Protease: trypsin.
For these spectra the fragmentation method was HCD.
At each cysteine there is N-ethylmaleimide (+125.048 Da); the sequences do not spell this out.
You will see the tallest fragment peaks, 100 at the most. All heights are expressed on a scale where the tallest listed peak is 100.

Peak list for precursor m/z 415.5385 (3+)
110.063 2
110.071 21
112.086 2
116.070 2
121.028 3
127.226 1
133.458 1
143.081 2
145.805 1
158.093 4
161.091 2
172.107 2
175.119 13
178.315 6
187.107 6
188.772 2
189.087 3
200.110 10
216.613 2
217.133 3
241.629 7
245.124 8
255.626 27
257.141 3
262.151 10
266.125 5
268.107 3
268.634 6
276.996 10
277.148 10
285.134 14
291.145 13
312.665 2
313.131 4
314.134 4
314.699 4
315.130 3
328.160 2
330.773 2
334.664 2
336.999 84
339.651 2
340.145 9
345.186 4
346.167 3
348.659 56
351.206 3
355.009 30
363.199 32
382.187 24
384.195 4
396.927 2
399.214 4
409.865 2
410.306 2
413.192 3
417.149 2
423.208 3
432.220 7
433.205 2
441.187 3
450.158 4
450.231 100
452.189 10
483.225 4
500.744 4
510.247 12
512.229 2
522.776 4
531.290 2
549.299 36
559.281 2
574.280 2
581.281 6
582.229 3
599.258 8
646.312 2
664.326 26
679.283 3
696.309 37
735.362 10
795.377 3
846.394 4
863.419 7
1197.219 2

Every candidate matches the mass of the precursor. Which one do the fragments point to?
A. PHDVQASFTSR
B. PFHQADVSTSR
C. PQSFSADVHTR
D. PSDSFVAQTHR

B

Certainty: firm
Fragment matches:
| m/z | ion |
|---|---|
| 175.119 | y1 |
| 262.151 | y2 |
| 363.199 | y3 |
| 450.231 | y4 |
| 549.299 | y5 |
| 664.326 | y6 |
| 735.362 | y7 |
| 863.419 | y8 |
| 500.744 | y9++ |
| 574.280 | y10++ |
| 382.187 | b3 |
| 510.247 | b4 |
| 255.626 | b4++ |
| 581.281 | b5 |
| 291.145 | b5++ |
| 696.309 | b6 |
| 348.659 | b6++ |
| 795.377 | b7 |
| 158.093 | y1-NH3 |
| 345.186 | y3-H2O |
| 432.220 | y4-H2O |
| 433.205 | y4-NH3 |
| 216.613 | y4-H2O++ |
| 531.290 | y5-H2O |
| 646.312 | y6-H2O |
| 846.394 | y8-NH3 |
| 423.208 | y8-H2O++ |
| 679.283 | b6-NH3 |
| 339.651 | b6-H2O++ |
| 340.145 | b6-NH3++ |
| 483.225 | b9-H2O++ |
| 217.133 | a2 |
| 409.865 | precursor-NH3+++ |
| 161.091 | int ST-CO |
| 187.107 | int VS |
| 189.087 | int ST |
| 257.141 | int FH-CO |
| 266.125 | int HQ |
| 285.134 | int FH |
| 315.130 | int QAD |
| 413.192 | int FHQ |
| 452.189 | int HQAD |
| 110.071 | imm. H |
| 112.086 | imm. R-NH3 |